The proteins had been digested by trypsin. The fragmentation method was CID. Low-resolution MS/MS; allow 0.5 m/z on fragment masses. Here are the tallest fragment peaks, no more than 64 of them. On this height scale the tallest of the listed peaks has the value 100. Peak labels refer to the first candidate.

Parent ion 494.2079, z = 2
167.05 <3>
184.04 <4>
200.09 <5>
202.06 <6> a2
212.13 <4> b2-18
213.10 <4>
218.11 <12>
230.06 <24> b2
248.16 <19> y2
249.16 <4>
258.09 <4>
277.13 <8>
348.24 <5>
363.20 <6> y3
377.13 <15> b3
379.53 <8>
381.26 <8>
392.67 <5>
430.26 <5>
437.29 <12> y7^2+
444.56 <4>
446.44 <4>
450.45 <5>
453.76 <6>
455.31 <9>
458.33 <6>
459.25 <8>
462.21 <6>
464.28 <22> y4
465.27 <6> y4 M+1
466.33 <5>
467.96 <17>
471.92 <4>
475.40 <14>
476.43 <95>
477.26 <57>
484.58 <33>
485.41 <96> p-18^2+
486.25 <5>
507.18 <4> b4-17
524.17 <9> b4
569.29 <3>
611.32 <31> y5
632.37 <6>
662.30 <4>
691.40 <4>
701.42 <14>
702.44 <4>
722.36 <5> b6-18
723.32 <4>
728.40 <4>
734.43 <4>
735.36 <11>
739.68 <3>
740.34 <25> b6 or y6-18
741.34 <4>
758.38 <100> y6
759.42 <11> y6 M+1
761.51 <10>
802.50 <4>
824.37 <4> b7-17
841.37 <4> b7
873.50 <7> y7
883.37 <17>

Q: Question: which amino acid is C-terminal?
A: Lysine, K.

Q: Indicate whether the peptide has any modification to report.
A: Yes. Present: oxidation on M4.

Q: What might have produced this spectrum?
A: NDFM[Oxidation]TDTK 0.99

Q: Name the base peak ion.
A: You are looking at y6 at m/z 758.38, which corresponds to the last 6 residues (FMTDTK), charge 1+.

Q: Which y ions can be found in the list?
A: y2, y3, y4, y5, y6 and y7.

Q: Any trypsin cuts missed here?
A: None present.